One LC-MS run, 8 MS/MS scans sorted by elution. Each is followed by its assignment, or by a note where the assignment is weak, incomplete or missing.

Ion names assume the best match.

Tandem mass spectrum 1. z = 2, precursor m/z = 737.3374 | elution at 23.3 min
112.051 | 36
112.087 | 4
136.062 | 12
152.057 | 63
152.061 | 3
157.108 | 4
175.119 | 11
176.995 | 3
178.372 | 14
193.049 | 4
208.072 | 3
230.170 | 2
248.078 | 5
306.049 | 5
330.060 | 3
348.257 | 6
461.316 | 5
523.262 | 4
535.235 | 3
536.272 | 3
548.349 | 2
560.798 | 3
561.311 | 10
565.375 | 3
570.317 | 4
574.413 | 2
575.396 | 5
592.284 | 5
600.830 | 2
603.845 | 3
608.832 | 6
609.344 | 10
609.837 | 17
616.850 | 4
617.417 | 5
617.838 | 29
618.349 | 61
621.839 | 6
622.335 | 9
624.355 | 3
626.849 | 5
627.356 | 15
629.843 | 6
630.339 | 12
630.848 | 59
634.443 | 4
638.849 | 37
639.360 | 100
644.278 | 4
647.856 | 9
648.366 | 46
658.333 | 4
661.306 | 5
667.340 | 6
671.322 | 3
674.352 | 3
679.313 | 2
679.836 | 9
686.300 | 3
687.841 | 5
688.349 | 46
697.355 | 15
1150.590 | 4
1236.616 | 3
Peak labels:
| m/z | ion |
|---|---|
| 175.119 | y1 |
| 523.262 | y4 |
| 461.316 | b1 |
| 617.417 | b2 |
| 157.108 | y1-18 |
| 592.284 | y5-98 |
| 688.349 | precursor-98(2+) |
| 112.087 | imm R-17 |
Possible sequences:
1. (tmtpro)-RRS(ph)S(ph)ANYR, high, 90%
Modified residues: a TMTpro tag on the N-terminus, phosphorylation on S3 and phosphorylation on S4 | From protein: Troponin I, cardiac muscle (Tnni3, P48787) | Neutral mass: 1472.660 Da

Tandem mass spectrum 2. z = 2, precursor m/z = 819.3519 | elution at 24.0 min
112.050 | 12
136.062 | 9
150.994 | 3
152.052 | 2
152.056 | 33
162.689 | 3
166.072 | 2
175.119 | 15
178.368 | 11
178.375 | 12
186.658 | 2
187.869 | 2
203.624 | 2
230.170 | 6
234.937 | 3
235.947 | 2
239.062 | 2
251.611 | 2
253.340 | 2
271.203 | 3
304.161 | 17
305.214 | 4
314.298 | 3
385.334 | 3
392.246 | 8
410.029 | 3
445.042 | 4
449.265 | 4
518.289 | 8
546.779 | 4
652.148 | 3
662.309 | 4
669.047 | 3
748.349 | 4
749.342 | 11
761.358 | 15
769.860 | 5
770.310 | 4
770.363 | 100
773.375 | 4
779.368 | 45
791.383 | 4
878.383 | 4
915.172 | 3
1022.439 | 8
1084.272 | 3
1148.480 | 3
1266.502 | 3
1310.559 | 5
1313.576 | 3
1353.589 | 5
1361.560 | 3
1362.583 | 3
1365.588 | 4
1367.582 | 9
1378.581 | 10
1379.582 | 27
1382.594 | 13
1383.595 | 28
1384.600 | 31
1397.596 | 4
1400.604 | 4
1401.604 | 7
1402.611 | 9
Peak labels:
| m/z | ion |
|---|---|
| 175.119 | y1 |
| 304.161 | y2 |
| 662.309 | y6 |
| 749.342 | y7 |
| 878.383 | y8 |
| 1022.439 | y10 |
| 392.246 | b1 |
| 449.265 | b2 |
| 1148.480 | y12-98 |
| 518.289 | b3-98 |
| 791.383 | b6-98 |
| 770.363 | precursor-98(2+) |
| 305.214 | whole tag |
Possible sequences:
1. (tmtpro)-SGS(ph)GSESTGAEER, very high, 98%
Modified residues: a TMTpro tag on the N-terminus and phosphorylation on S3 | From protein: E3 ubiquitin-protein ligase TRIP12 (Trip12, G5E870) | Neutral mass: 1636.689 Da

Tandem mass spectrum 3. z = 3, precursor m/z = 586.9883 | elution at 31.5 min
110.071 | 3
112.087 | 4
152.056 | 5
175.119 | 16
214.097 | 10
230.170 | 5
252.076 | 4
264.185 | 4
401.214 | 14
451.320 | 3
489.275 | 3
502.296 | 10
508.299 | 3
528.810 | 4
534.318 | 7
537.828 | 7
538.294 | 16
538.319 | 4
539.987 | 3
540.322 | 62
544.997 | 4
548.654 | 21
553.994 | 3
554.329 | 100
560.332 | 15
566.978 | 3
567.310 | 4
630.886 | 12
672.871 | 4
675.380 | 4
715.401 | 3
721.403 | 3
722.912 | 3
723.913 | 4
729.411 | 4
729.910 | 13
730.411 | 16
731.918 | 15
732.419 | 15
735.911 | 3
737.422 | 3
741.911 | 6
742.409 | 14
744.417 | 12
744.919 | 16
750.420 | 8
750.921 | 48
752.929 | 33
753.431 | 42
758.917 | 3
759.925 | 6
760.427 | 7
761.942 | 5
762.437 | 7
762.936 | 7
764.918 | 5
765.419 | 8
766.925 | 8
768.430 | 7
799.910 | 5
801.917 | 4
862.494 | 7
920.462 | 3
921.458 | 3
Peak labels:
| m/z | ion |
|---|---|
| 175.119 | y1 |
| 401.214 | y3 |
| 528.810 | y7-98(2+) |
| 742.409 | b5-17 |
| 630.886 | b7-98(2+) |
| 554.329 | precursor-98(3+) |
| 112.087 | imm R-17 |
Possible sequences:
1. (tmtpro)-GSRPGK(tmtpro)S(ph)PER, high, 85%
Modified residues: a TMTpro tag on the N-terminus, a TMTpro tag on K6 and phosphorylation on S7 | From protein: Nuclear receptor corepressor 1 (Ncor1, Q60974) | Neutral mass: 1757.943 Da

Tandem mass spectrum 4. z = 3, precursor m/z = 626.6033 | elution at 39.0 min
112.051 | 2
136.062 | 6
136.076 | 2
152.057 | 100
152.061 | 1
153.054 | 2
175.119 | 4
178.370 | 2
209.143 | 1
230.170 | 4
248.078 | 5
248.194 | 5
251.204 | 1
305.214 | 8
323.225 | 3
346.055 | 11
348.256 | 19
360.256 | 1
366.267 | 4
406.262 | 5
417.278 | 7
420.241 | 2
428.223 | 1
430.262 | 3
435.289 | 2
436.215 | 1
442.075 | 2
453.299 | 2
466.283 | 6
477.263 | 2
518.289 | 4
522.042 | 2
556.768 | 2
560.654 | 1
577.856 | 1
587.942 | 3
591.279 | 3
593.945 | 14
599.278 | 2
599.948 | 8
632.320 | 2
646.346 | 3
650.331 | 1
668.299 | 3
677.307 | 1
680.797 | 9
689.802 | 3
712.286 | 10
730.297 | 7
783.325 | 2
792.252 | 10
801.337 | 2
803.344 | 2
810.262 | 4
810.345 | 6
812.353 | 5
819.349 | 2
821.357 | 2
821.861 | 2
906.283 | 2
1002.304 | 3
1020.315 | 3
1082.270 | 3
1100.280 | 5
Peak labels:
| m/z | ion |
|---|---|
| 175.119 | y1 |
| 436.215 | y4 |
| 599.278 | y5 |
| 420.241 | b1 |
| 477.263 | b2 |
| 556.768 | b8(2+) |
| 668.299 | y6-98 |
| 783.325 | y7-98 |
| 680.797 | y13-98(2+) |
| 591.279 | b9-98(2+) |
| 593.945 | precursor-98(3+) |
| 136.076 | imm Y |
| 305.214 | whole tag |
Possible sequences:
1. (tmtpro)-DGYGGSRDS(ph)YSSSR, moderate, 75%
2. (tmtpro)-DGYGGS(ph)RDSYSSSR, very low, 15%
The peaks do not settle the modification site.
Neutral mass: 1876.788 Da

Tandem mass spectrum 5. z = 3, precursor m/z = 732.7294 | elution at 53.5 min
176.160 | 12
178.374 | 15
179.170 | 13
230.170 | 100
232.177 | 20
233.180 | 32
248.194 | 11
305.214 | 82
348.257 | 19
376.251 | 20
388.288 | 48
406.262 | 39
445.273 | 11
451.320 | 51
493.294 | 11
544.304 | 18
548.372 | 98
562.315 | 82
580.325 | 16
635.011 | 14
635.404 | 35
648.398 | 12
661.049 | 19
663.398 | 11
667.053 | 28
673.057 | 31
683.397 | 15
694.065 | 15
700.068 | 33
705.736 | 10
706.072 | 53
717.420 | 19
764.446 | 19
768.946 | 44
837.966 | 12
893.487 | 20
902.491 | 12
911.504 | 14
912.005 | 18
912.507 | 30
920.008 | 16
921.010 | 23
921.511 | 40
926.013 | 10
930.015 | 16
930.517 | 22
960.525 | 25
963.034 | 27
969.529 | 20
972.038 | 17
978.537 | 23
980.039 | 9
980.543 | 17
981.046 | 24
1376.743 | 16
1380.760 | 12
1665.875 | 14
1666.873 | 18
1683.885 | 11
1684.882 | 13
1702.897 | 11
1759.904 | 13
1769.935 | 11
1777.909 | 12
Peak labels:
| m/z | ion |
|---|---|
| 451.320 | y1 |
| 548.372 | y2 |
| 635.404 | y3 |
| 764.446 | y4 |
| 893.487 | y5 |
| 663.398 | y6(2+) |
| 768.946 | y8(2+) |
| 406.262 | b1 |
| 493.294 | b2 |
| 562.315 | b3-98 |
| 700.068 | precursor-98(3+) |
| 902.491 | internal PNK(tmtpro)EE |
| 305.214 | whole tag |
Possible sequences:
1. (tmtpro)-TSS(ph)PNK(tmtpro)EESPK(tmtpro), very high, 99%
Modified residues: a TMTpro tag on the N-terminus, phosphorylation on S3, a TMTpro tag on K6 and a TMTpro tag on K11 | From protein: Poly(A) polymerase alpha (Papola, Q61183) | Neutral mass: 2195.166 Da

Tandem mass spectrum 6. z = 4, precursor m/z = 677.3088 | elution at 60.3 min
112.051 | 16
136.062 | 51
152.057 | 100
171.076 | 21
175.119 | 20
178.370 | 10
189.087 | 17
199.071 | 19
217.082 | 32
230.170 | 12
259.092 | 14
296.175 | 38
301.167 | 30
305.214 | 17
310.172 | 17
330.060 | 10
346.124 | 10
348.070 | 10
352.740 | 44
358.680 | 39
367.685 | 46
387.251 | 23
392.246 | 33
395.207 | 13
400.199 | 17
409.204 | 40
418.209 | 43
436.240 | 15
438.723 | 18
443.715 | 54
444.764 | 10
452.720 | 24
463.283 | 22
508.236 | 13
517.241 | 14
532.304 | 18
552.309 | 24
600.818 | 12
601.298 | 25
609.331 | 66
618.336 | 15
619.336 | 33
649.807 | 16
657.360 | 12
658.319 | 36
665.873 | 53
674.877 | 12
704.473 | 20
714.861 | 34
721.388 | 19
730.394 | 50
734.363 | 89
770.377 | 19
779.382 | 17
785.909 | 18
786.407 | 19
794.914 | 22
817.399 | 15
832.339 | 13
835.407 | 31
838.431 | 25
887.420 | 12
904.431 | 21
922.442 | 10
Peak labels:
| m/z | ion |
|---|---|
| 175.119 | y1 |
| 704.473 | y3 |
| 352.740 | y3(2+) |
| 436.240 | y4(2+) |
| 601.298 | y7(2+) |
| 658.319 | y8(2+) |
| 714.861 | y9(2+) |
| 779.382 | y10(2+) |
| 887.420 | y12(2+) |
| 392.246 | b1 |
| 463.283 | b2 |
| 832.339 | b5 |
| 387.251 | y4-98(2+) |
| 444.764 | y5-98(2+) |
| 552.309 | y7-98(2+) |
| 609.331 | y8-98(2+) |
| 649.807 | y8-17(2+) |
| 665.873 | y9-98(2+) |
| 730.394 | y10-98(2+) |
| 770.377 | y10-18(2+) |
| 794.914 | y11-98(2+) |
| 838.431 | y12-98(2+) |
| 532.304 | b3-98 |
| 619.336 | b4-98 |
| 734.363 | b5-98 |
| 835.407 | b6-98 |
| 922.442 | b7-98 |
| 171.076 | internal TS-18 |
| 189.087 | internal TS |
| 199.071 | internal DT-18 |
| 217.082 | internal DT |
| 259.092 | internal EE |
| 346.124 | internal SEE |
| 305.214 | whole tag |
Possible sequences:
1. (tmtpro)-SAS(ph)SDTSEELNSQDS(ph)PK(tmtpro)R, moderate, 75%
2. (tmtpro)-SASS(ph)DTSEELNSQDS(ph)PK(tmtpro)R, very low, 25%
The peaks do not settle the modification site.
From protein: Na(+)/H(+) exchange regulatory cofactor NHE-RF1 (Nherf1, P70441) | Neutral mass: 2705.206 Da

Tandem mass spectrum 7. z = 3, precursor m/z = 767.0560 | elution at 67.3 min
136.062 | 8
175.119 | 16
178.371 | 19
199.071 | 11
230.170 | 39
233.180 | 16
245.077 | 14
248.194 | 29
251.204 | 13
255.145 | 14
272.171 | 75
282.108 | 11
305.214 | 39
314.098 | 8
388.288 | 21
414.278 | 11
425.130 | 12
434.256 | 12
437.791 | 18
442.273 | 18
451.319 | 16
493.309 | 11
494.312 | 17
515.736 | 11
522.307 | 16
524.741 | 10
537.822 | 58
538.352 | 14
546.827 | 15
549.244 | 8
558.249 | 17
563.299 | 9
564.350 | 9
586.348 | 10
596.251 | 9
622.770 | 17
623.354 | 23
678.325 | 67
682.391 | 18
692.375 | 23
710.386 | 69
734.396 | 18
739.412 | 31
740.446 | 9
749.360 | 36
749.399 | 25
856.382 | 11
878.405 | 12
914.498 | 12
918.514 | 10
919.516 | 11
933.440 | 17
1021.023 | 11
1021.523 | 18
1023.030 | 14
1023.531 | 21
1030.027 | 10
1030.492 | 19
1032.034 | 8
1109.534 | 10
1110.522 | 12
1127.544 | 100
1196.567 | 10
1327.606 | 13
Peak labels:
| m/z | ion |
|---|---|
| 175.119 | y1 |
| 272.171 | y2 |
| 749.360 | y6 |
| 933.440 | y8 |
| 1030.492 | y9 |
| 1127.544 | y10 |
| 442.273 | b1 |
| 437.791 | b2(2+) |
| 255.145 | y2-17 |
| 1109.534 | y10-18 |
| 1110.522 | y10-17 |
| 1196.567 | y11-98 |
| 1327.606 | y12-98 |
| 537.822 | b4-98(2+) |
| 586.348 | b5-98(2+) |
| 414.278 | a1 |
| 734.396 | precursor-98(3+) |
| 305.214 | whole tag |
Possible sequences:
1. (tmtpro)-HK(tmtpro)MS(ph)PPPSSFNEPR, very high, 99%
Modified residues: a TMTpro tag on the N-terminus, a TMTpro tag on K2 and phosphorylation on S4 | Neutral mass: 2298.146 Da

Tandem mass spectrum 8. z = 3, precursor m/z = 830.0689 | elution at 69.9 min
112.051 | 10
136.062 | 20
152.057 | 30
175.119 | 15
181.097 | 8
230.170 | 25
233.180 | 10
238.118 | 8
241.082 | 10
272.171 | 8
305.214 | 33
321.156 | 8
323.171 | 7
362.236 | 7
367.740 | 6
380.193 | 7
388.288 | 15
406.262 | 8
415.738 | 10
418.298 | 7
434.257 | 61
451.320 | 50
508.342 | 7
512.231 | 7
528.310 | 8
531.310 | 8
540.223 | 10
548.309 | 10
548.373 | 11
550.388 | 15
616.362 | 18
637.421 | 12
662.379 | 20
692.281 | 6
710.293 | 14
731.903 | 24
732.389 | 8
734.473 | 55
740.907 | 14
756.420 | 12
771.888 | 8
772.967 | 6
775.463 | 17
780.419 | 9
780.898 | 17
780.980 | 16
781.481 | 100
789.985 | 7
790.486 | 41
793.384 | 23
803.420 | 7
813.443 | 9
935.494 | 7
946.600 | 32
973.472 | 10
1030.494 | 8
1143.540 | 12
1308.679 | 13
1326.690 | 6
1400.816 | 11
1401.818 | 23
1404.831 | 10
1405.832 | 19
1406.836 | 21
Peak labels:
| m/z | ion |
|---|---|
| 451.320 | y1 |
| 550.388 | y2 |
| 637.421 | y3 |
| 734.473 | y4 |
| 367.740 | y4(2+) |
| 434.257 | b1 |
| 531.310 | b2 |
| 756.420 | b4 |
| 813.443 | b5 |
| 973.472 | b6 |
| 1143.540 | b8-98 |
| 406.262 | a1 |
| 323.171 | internal PPQ |
| 380.193 | internal PPQG |
| 540.223 | internal PPQGC(cam) |
| 305.214 | whole tag |
Possible sequences:
1. (tmtpro)-EPPQGC(cam)ST(ph)PASEEPSVK(tmtpro), low, 50%
2. (tmtpro)-EPPQGC(cam)S(ph)TPASEEPSVK(tmtpro), very low, 25%
3. (tmtpro)-EPPQGC(cam)STPAS(ph)EEPSVK(tmtpro), very low, 20%
The peaks do not settle the modification site.
Neutral mass: 2487.185 Da

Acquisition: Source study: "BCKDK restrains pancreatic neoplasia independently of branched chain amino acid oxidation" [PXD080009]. The sample was obtained from Mus musculus. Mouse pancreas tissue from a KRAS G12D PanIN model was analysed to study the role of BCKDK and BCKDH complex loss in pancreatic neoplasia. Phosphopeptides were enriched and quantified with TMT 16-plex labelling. The sample: material: pancreas tissue; extract: phosphopeptide enrichment (Fe-NTA). Digest: trypsin. Instrument and fragmentation method: Orbitrap Fusion Lumos, HCD.